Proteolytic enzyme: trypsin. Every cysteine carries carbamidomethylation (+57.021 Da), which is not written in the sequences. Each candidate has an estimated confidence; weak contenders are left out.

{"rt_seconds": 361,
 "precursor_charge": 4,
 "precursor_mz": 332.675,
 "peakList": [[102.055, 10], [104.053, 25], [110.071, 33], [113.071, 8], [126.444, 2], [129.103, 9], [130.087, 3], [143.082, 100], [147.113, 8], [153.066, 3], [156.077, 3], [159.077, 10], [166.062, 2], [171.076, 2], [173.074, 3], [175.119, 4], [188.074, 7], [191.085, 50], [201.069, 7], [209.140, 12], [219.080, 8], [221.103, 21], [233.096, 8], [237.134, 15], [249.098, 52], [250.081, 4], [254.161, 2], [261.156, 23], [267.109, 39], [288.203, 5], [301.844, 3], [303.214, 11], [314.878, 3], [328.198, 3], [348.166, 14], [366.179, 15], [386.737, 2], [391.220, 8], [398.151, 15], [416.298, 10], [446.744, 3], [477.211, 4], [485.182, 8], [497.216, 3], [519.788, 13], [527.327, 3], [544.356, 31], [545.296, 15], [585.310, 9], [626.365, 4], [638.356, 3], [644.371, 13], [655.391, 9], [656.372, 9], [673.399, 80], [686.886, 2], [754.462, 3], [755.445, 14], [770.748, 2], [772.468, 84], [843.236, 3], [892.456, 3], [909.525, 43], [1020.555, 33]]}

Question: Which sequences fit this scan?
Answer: ASMEHVEQIRK, very high, 99%

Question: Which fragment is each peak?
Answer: y6 at 772.468, y5 at 673.399, int EH-H2O at 249.098, int SM-CO at 191.085, y7 at 909.525, int EH at 267.109, y8-H2O at 1020.555, Imm-H at 110.071, y4 at 544.356, Imm-M at 104.053, int EHV at 366.179, int MEH at 398.151, int HV at 237.134, y6-NH3 at 755.445, int EHV-H2O at 348.166, y8^2+ at 519.788, int HV-CO at 209.140, y2 at 303.214, Imm-E at 102.055, b2 at 159.077, y3 at 416.298, y5-NH3 at 656.372, y5-H2O at 655.391, y9^2+ at 585.310, y1-H2O at 129.103, int SMEH at 485.182, int SM at 219.080, y1 at 147.113, int SM-H2O at 201.069, y1-NH3 at 130.087, y4-NH3 at 527.327, int MEHV at 497.216, y5-H2O^2+ at 328.198, y6-H2O at 754.462, y6^2+ at 386.737